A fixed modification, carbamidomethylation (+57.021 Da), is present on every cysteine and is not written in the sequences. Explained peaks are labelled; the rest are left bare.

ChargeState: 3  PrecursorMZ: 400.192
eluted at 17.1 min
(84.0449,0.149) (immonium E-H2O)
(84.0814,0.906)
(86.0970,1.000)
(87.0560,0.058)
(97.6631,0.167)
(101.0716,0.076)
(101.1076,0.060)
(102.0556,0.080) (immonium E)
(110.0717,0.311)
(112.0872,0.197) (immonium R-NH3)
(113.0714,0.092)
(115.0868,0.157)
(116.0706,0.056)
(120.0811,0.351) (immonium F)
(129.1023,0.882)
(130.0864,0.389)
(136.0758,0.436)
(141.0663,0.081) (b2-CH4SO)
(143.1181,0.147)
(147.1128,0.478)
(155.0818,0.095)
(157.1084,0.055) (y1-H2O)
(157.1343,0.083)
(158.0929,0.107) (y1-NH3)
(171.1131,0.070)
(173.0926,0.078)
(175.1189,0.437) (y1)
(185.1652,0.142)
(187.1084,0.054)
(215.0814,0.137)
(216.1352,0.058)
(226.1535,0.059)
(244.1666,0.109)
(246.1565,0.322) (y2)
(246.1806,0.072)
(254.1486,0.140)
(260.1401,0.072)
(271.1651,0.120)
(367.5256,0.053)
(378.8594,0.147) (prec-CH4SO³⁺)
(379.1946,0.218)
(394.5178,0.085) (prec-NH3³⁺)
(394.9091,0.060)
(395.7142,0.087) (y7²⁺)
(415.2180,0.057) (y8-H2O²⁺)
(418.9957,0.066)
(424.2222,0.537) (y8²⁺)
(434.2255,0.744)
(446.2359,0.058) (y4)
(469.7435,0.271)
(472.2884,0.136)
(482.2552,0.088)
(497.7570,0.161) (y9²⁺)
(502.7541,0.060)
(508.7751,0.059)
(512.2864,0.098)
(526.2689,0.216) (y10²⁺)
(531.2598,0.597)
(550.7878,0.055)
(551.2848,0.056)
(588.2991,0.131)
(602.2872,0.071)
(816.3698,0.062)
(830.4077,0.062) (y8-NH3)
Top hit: M[+15.9949]GFGSTRAEAR
P(correct): 0.99
Also possible: none
Chemical formula: C48H79N17O17S
Theoretical neutral mass: 1197.5561 Da
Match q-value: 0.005
Observed mass: 1197.554 Da
Order taken from the database: S5-R7, A8-E9

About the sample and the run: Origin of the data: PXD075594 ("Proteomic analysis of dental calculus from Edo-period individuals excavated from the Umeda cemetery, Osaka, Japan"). Palaeoproteomic analysis of dental calculus from premodern commoners buried in an urban cemetery, used to identify dietary proteins and assess the accessibility of food items. Calculus from each individual was extracted separately, and EDTA and pellet fractions were analysed by LC-MS/MS alongside bone collagen stable isotope analysis. Experimental condition: organism: Homo sapiens; material: dental calculus (archaeological). Proteins were proteolysed with trypsin. Spectra were recorded on Q Exactive Plus using HCD fragmentation.